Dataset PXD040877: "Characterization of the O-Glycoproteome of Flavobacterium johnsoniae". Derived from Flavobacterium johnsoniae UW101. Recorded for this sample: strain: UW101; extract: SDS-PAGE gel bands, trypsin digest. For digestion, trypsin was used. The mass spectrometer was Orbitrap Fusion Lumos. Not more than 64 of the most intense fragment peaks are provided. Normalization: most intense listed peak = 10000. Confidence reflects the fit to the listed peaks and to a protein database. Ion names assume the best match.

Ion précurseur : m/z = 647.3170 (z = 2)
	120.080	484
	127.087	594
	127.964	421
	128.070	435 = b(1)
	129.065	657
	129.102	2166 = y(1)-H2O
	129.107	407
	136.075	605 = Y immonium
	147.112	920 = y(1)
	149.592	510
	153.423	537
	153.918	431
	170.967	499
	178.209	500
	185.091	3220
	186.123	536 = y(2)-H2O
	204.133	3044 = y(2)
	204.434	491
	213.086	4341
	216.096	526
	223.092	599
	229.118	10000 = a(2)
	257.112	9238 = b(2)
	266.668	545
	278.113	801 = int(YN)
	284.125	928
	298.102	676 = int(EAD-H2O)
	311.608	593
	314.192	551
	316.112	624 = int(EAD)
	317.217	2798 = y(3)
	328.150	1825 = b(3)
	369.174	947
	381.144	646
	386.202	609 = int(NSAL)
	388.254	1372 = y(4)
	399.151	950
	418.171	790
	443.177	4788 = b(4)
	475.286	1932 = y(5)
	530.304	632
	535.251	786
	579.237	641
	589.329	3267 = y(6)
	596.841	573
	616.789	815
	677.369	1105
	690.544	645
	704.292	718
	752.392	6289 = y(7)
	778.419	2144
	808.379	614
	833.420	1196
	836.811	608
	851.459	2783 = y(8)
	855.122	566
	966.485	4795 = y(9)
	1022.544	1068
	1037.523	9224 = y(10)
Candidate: (+26)-TEADVYNSALGK
Probability correct: 85%
PTMs: an acetaldehyde adduct on the N-terminus
Monoisotopic mass: 1292.6248 Da
Mass error: -4.2 ppm
Backbone bonds with an ion: 11 of 11
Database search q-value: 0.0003
Protein match: GldM (gldM, A5FIT0)
Species: Flavobacterium johnsoniae